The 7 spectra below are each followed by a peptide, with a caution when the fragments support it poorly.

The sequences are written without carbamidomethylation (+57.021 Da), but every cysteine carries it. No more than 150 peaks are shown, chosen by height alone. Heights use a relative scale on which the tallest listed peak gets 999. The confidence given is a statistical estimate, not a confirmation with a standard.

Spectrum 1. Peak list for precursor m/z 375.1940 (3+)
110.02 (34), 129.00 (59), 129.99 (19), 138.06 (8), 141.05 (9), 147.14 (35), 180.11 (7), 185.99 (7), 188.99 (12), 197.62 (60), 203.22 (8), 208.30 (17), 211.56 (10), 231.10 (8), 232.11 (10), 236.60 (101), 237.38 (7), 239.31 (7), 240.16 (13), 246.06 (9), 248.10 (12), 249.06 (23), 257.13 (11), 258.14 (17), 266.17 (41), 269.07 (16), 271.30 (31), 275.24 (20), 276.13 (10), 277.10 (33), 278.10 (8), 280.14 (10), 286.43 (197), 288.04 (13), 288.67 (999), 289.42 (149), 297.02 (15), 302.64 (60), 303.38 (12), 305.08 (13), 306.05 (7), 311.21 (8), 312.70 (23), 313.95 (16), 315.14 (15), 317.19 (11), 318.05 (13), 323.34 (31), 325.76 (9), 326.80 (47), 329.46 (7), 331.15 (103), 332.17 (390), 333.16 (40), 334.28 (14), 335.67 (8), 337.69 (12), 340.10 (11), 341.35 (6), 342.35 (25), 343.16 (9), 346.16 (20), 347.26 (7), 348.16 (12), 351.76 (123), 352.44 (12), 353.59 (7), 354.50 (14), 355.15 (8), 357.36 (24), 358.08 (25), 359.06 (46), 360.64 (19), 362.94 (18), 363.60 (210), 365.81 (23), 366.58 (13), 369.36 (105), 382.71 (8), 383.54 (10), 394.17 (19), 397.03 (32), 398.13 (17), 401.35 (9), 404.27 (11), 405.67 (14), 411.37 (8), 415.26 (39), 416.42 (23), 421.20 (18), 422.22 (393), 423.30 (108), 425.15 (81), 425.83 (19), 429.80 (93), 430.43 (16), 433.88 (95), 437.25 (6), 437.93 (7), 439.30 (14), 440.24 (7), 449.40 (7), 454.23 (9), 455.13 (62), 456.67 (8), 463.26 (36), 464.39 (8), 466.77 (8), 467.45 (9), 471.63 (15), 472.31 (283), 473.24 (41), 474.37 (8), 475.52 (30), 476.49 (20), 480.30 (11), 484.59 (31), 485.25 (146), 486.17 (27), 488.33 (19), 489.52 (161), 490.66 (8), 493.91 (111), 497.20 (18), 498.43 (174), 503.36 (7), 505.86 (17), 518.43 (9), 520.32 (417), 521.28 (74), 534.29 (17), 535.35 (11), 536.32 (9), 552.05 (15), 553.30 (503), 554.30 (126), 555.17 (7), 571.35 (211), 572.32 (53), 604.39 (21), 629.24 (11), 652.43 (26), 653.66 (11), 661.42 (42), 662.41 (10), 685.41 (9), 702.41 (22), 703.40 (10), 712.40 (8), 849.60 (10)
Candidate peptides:
1. GM(+15.99)GRGNIFQK 0.95
PTMs: oxidation on M2
Backbone bonds with an ion: 3 of 9
Source protein: Small nuclear ribonucleoprotein Sm D3 (Snrpd3, P62320)
Annotated peaks: 147.14 y1, 351.76 b7++, 369.36 parent-H2O+++, 422.22 y3, 423.30 y3 M+1, 425.15 b8++, 489.52 b9++, 702.41 b7, 703.40 b7 M+1

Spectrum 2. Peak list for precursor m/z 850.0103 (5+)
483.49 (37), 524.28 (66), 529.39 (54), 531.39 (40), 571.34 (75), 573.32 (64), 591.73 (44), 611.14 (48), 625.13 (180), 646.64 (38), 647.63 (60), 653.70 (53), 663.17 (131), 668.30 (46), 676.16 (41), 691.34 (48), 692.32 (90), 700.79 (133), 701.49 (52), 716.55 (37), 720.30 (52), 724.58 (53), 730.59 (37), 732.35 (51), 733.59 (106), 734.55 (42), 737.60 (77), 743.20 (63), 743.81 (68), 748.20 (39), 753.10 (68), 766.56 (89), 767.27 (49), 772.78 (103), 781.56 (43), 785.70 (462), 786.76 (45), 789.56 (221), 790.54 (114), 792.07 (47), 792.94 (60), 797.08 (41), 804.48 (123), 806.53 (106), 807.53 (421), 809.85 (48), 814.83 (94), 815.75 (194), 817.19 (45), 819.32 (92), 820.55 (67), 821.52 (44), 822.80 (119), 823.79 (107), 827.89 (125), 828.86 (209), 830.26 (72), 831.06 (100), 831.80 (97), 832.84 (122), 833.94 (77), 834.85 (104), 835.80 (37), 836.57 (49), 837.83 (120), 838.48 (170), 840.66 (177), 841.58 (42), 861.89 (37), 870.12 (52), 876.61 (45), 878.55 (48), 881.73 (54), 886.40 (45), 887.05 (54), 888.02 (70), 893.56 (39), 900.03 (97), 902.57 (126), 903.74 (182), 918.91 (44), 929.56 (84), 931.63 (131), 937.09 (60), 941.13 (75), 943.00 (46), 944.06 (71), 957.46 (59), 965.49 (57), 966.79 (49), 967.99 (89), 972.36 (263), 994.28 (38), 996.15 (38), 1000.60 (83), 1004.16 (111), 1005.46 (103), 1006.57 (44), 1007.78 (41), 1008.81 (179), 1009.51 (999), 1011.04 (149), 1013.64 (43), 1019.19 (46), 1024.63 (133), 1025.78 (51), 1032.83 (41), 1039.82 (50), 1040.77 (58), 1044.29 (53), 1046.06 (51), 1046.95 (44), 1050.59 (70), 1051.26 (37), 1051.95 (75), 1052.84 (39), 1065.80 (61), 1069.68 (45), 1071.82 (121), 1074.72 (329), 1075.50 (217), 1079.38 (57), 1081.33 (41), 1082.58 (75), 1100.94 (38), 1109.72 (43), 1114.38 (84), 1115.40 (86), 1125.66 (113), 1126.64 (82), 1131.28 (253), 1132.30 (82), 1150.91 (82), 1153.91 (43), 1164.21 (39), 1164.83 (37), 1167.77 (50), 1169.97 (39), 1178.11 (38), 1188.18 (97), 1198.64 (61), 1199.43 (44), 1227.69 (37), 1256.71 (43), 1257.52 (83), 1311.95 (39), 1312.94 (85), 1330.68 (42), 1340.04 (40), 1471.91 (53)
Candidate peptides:
1. TIFYKPFHGEIQCGGHLIGASESFPCGSEHLPYPLGSR 0.98
PTMs: only the fixed ones
Backbone bonds with an ion: 10 of 37
Source protein: Plexin-B2 (Plxnb2, B2RXS4)
Annotated peaks: 529.39 y5, 692.32 y6, 785.70 y14++, 789.56 y7, 790.54 y7 M+1, 902.57 y8, 1009.51 y28+++, 1071.82 y30+++, 1074.72 y20++, 1114.38 b20++, 1131.28 y21++

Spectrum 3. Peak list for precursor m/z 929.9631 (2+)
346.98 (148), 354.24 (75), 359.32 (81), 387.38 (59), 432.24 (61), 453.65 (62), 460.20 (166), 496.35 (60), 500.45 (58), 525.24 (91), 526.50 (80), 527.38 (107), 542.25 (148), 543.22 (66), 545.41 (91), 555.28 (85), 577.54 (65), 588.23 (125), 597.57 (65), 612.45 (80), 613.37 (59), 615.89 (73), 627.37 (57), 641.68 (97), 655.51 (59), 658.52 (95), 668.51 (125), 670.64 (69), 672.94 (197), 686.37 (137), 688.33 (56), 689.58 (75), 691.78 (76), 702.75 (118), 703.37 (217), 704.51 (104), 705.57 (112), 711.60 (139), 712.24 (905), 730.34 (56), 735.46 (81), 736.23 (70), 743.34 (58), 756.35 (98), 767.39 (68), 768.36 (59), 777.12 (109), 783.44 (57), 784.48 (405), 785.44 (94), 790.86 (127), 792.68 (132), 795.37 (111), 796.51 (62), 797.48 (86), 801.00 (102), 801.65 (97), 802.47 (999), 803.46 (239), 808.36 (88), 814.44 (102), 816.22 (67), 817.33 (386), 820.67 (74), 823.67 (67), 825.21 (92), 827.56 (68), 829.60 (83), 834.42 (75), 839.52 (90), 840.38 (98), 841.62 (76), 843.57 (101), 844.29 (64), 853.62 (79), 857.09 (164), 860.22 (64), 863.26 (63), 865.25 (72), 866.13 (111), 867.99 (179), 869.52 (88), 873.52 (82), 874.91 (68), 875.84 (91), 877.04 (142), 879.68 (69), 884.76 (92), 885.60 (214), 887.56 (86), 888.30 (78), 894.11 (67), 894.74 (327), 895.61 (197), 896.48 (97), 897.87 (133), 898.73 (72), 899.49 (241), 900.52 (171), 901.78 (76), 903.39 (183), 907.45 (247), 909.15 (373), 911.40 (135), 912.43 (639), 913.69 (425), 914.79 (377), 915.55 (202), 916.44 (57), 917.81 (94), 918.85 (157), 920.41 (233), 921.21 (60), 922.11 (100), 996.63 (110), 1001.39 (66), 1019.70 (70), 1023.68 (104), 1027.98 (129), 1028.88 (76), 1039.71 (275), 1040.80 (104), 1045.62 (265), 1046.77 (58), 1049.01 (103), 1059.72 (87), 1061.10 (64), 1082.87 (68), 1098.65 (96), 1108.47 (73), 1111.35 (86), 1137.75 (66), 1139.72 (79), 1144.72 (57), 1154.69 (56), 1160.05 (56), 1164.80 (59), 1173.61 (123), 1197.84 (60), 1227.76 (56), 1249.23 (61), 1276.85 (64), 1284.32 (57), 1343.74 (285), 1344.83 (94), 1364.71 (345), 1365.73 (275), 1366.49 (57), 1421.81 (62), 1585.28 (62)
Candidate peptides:
1. LLCEGLQDPQCRLEK 0.95
PTMs: only the fixed ones
Backbone bonds with an ion: 8 of 14
Source protein: Ribonuclease inhibitor (Rnh1, Q91VI7)
Annotated peaks: 359.32 a3, 387.38 b3, 527.38 y4-H2O, 545.41 y4, 555.28 b5-H2O, 686.37 b6, 688.33 y5-NH3, 797.48 b7-NH3, 814.44 b7, 817.33 y13++, 873.52 y14++, 911.40 b8-H2O, 912.43 b8-NH3 or y7-H2O, 1045.62 y8, 1046.77 y8 M+1, 1154.69 b10, 1173.61 y9, 1343.74 y11, 1344.83 y11 M+1

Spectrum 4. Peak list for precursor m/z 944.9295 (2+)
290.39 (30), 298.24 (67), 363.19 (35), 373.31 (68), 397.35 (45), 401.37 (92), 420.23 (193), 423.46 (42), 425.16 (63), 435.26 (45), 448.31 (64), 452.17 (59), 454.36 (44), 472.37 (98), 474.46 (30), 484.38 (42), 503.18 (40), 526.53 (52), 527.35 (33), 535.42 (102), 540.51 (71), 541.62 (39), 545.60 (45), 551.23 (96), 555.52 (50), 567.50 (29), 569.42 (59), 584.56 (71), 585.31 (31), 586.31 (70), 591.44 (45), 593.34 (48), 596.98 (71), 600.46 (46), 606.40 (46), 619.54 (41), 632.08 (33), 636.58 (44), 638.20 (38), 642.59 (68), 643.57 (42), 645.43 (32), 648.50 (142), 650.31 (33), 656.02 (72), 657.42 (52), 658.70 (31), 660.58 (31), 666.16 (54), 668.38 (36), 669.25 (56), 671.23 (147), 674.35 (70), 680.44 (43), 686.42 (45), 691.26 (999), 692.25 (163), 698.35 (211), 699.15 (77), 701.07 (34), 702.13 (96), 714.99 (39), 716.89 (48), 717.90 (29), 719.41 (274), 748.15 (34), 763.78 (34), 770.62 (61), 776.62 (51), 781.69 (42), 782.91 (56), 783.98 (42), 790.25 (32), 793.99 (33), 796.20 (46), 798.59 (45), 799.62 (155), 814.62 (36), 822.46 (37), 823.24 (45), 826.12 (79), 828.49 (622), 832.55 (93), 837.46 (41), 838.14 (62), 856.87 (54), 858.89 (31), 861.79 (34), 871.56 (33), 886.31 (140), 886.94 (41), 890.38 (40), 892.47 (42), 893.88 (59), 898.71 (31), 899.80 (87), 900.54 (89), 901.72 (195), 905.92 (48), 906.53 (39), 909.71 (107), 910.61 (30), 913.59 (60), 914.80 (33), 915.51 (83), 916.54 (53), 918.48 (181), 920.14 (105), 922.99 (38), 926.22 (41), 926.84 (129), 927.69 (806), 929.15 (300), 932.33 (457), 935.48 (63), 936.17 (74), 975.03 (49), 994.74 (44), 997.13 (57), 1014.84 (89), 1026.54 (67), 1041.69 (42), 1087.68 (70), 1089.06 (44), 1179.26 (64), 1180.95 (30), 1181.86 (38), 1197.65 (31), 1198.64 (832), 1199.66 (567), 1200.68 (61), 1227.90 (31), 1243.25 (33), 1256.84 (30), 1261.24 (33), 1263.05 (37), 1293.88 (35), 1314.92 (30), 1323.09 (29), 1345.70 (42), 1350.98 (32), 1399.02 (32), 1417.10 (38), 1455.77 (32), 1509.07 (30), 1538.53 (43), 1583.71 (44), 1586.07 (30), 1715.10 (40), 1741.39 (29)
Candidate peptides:
1. MCRQDPSVLHTEEMR 0.99
PTMs: only the fixed ones
Backbone bonds with an ion: 7 of 14
Source protein: Hsc70-interacting protein (St13, Q99L47)
Annotated peaks: 420.23 a3, 435.26 y3, 448.31 b3, 535.42 b9-H2O++, 551.23 y9++, 674.35 b5-NH3, 691.26 b5, 692.25 b5 M+1, 799.62 y13++, 915.51 y7, 916.54 y7 M+1, 1198.64 y10, 1199.66 y10 M+1, 1583.71 b13

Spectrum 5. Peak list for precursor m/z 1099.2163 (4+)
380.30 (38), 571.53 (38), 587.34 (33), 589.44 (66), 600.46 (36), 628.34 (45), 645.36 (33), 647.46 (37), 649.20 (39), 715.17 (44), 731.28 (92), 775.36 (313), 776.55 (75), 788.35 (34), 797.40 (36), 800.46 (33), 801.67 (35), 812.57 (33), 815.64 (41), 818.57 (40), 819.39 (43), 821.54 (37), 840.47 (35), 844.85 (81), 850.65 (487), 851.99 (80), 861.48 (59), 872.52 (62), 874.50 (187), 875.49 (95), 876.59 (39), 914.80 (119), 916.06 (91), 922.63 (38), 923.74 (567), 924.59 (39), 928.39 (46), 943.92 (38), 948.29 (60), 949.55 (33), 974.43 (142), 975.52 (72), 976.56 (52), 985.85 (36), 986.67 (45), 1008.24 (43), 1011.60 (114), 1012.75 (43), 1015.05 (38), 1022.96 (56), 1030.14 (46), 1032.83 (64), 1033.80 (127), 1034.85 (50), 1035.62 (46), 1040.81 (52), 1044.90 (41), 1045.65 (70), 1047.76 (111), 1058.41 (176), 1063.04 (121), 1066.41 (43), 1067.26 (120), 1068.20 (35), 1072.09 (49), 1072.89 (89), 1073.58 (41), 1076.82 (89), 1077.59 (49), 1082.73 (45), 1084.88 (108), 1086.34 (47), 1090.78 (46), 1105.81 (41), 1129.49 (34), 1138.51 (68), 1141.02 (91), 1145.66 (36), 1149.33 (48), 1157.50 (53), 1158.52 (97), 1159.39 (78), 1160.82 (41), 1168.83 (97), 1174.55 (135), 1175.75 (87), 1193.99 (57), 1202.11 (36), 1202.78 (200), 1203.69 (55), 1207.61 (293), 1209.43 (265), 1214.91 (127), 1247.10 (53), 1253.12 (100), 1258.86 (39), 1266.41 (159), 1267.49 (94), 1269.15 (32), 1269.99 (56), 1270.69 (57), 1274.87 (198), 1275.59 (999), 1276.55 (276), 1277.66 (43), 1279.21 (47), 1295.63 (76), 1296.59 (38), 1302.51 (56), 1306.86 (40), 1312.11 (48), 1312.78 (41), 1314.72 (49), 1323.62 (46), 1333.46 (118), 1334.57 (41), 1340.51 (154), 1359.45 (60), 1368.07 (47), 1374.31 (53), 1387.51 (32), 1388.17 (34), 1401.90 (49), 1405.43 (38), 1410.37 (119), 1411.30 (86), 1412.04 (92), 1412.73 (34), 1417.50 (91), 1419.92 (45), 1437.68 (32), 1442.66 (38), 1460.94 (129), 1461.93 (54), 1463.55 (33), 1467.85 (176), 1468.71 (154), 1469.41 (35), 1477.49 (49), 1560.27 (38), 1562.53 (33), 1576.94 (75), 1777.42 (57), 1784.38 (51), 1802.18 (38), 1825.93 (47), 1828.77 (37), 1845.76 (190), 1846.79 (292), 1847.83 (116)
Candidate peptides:
1. MSCTCLGNGKGEFKCDPHEATCYDDGKTYHVGEQWQK 0.99
PTMs: only the fixed ones
Backbone bonds with an ion: 11 of 36
Source protein: Fibronectin (Fn1, P11276)
Annotated peaks: 775.36 y6, 776.55 y6 M+1, 850.65 y21+++, 874.50 y7, 875.49 y7 M+1, 923.74 b16++, 1011.60 y8, 1012.75 y8 M+1, 1033.80 y25+++, 1076.82 y26+++, 1174.55 y9, 1175.75 y9 M+1, 1214.91 y31+++, 1274.87 y21++, 1275.59 y10, 1276.55 y10 M+1, 1295.63 b12, 1296.59 b12 M+1, 1410.37 b24++, 1412.73 y23++, 1467.85 b25++ or y24-H2O++, 1845.76 b16

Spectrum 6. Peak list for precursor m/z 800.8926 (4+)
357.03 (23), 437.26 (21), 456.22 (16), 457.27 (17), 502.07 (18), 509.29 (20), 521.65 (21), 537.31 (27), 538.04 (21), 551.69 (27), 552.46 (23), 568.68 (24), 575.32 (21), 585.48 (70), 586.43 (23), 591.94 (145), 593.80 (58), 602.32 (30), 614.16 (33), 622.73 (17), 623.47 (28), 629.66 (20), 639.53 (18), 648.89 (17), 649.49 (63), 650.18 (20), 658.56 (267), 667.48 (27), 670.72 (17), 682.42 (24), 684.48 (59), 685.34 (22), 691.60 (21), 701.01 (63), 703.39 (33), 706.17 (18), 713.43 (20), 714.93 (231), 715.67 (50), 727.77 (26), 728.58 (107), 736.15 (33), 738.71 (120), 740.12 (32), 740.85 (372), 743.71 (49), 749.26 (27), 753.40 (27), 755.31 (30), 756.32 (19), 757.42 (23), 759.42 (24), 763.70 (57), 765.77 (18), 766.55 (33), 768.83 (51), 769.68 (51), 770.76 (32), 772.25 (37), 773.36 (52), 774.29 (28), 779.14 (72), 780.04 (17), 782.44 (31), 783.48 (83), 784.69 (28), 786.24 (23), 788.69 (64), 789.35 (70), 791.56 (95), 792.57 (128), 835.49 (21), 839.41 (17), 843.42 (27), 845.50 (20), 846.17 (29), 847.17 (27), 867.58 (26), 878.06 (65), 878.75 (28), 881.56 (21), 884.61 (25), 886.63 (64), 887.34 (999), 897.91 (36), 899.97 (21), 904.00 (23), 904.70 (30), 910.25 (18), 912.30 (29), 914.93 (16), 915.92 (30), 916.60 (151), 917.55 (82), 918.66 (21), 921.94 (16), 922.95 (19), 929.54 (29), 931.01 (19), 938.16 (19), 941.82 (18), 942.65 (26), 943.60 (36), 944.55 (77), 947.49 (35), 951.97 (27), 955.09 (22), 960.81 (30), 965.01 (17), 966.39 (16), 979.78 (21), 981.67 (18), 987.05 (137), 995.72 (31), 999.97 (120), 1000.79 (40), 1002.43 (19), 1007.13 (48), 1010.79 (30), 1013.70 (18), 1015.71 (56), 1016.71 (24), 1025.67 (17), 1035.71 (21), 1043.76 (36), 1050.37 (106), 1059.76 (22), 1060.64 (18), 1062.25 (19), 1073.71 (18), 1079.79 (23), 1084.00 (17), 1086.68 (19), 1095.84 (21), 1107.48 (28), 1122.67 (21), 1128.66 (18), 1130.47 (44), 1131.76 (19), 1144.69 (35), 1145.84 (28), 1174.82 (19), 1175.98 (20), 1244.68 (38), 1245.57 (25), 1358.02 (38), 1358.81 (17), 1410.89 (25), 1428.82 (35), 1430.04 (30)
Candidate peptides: not identified

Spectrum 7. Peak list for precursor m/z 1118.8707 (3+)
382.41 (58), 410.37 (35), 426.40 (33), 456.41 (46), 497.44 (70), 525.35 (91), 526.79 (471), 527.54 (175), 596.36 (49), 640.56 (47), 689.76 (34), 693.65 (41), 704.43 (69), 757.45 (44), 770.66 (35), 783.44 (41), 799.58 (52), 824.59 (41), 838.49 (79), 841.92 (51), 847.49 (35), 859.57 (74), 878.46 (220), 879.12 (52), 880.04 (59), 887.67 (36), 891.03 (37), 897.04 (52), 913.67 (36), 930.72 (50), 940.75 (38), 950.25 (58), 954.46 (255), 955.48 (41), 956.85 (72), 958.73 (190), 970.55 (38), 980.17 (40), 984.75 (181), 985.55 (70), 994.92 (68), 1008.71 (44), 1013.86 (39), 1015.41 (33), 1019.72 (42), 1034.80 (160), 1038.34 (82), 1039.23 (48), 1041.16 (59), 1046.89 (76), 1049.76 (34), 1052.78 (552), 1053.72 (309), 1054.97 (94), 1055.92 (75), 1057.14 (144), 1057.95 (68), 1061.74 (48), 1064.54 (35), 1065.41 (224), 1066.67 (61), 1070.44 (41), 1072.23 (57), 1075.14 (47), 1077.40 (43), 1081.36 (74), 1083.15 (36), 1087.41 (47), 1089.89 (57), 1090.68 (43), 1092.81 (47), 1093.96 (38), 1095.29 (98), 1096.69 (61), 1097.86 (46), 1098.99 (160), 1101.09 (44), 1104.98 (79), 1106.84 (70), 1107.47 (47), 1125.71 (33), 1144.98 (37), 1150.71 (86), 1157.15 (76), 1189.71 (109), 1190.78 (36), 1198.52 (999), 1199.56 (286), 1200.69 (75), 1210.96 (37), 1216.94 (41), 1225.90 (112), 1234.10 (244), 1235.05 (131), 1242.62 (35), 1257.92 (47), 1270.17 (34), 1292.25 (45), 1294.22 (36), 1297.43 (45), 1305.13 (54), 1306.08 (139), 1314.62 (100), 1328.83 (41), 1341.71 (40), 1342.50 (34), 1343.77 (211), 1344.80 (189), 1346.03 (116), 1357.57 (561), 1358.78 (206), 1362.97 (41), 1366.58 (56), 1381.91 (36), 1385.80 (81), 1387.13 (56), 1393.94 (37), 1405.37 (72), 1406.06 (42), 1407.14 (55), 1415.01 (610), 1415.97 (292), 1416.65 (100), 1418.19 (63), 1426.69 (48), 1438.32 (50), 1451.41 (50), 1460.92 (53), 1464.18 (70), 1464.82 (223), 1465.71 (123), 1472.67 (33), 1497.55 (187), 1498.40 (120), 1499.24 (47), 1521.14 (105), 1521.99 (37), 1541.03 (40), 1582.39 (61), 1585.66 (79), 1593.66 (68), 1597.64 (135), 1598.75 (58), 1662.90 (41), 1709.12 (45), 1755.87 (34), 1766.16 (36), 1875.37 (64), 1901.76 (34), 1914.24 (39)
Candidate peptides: none found

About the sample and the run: The sample material stems from Mus musculus. Spectra from LTQ Orbitrap Elite. Fragment m/z values are accurate only to about 0.5.